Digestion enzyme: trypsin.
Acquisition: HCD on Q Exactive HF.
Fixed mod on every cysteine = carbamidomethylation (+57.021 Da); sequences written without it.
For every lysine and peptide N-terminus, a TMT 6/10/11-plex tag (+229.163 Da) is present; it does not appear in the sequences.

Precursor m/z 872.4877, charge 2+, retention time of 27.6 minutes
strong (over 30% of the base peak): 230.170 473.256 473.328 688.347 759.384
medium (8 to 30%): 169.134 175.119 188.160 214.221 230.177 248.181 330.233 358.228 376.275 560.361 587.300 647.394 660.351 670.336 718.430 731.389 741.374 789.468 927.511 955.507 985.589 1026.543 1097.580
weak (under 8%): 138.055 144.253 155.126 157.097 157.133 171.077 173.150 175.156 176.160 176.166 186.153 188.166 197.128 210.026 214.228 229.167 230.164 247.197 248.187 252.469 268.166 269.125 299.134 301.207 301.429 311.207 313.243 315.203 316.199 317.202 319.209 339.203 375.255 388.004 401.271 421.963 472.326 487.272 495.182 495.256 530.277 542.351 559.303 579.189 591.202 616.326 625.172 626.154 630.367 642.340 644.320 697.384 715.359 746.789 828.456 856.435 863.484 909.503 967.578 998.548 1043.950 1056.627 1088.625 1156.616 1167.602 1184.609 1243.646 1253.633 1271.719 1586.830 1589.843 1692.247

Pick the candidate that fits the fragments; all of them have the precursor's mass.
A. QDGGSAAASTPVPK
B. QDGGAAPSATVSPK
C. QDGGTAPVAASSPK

Option C: QDGGTAPVAASSPK. For the b and y ions, the match counts are 7 for A, 9 for B and 20 for C.

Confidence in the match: secure
Peak labels:
ion	m/z
y1	376.275
y2	473.328
y3	560.361
y4	647.394
y5	718.430
y6	789.468
y8	985.589
y9	1056.627
y12	1271.719
b1	358.228
b2	473.256
b3	530.277
b4	587.300
b5	688.347
b6	759.384
b7	856.435
b8	955.507
b9	1026.543
b10	1097.580
b11	1184.609
y3-H2O	542.351
y4-NH3	630.367
y8-H2O	967.578
b5-H2O	670.336
b6-H2O	741.374
b12-H2O	1253.633
a1	330.233
a4	559.303
a5	660.351
a6	731.389
a8	927.511
a9	998.548
a11	1156.616
prec-H2O²⁺	863.484
int PV-CO	169.134
int PV	197.128
int APV	268.166
int APVA	339.203
cleaved tag	230.170